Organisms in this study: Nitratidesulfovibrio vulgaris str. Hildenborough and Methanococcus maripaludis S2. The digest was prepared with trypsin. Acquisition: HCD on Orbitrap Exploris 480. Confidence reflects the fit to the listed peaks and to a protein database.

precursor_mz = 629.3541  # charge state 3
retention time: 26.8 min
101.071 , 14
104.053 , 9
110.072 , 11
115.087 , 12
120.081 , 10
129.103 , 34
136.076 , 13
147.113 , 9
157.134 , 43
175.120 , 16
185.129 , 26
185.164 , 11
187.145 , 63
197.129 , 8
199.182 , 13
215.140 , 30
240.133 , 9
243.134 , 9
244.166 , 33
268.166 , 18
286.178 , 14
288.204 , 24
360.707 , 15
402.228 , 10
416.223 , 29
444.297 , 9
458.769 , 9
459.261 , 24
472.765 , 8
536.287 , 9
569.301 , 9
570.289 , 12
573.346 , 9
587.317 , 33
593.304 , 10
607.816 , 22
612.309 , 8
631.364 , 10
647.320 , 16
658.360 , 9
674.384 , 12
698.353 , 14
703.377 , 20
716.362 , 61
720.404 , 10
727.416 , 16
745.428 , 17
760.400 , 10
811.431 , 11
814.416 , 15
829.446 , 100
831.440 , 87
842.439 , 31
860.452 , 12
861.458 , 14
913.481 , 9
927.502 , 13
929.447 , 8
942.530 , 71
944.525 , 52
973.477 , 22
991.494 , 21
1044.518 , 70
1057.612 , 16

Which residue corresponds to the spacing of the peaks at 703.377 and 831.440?
The interval measures 128.063 and matches glutamine (Q), residue mass 128.059.

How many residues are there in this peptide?
It has 17 residues.

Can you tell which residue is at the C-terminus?
Residue: lysine (K).

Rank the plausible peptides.
ALEKFNQIIIEQGGTPK (prob. 99%)

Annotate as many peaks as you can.
imm. Q 101.071 | imm. F 120.081 | y1-H2O 129.103 | y1 147.113 | a2 157.134 | b2 185.129 | int. LE-CO 215.140 | int. LE 243.134 | y2 244.166 | a3 286.178 | b7++ 416.223 | y5 459.261 | b8++ 472.765 | y6-H2O 569.301 | y6-NH3 570.289 | y6 587.317 | y7-H2O 698.353 | b6 703.377 | y7 716.362 | y8-H2O 811.431 | b7-NH3 814.416 | y8 829.446 | b7 831.440 | b8-NH3 927.502 | y9 942.530 | b8 944.525 | b9 1057.612

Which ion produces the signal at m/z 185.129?
The peak at m/z 185.129 is assigned to b2, which represents the first 2 residues (AL), charge 1+.

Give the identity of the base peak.
Peak m/z 829.446 -> y8: the last 8 residues (IEQGGTPK), charge 1+.

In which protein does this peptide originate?
AMP phosphorylase (MMP0327, Q6M0E4, Methanococcus maripaludis), residues 389 to 405.